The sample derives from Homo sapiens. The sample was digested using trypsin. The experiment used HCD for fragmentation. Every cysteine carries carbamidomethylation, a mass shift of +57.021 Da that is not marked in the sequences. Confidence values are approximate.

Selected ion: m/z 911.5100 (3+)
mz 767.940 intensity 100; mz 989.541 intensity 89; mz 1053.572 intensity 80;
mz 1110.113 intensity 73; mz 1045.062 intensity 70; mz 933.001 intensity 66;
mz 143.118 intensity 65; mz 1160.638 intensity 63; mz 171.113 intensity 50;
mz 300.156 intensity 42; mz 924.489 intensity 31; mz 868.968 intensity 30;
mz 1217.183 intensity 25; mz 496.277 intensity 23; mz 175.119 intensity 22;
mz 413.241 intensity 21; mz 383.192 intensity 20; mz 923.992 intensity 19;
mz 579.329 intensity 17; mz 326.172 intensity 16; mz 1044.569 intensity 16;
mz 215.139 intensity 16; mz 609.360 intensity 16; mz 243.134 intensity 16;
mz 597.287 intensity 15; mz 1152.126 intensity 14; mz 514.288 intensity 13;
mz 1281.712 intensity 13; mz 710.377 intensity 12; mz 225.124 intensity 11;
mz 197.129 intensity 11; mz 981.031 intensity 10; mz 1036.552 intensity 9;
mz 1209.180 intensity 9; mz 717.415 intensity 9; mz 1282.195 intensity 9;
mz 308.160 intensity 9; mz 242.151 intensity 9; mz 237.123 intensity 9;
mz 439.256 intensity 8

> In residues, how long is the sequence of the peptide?
Number of residues: 24.

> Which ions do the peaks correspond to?
- y1, 175.119
- y4, 579.329
- y12++, 717.415
- y13++, 767.940
- y15++, 868.968
- y16++, 933.001
- y17++, 989.541
- y18++, 1053.572
- y19++, 1110.113
- y20++, 1160.638
- y21++, 1217.183
- y22++, 1281.712
- b2, 171.113
- b3, 300.156
- b4, 413.241
- b5, 514.288
- y16-H2O++, 923.992
- y16-NH3++, 924.489
- y17-NH3++, 981.031
- y18-H2O++, 1044.569
- y18-NH3++, 1045.062
- y20-NH3++, 1152.126
- b5-H2O, 496.277
- b6-H2O, 609.360
- a2, 143.118
- internal LT-H2O, 197.129
- internal LT, 215.139
- internal IE-H2O, 225.124
- internal LQ, 242.151
- internal IE, 243.134

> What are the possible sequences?
GIELTLQIQSDTGVRATLKEFKER 90%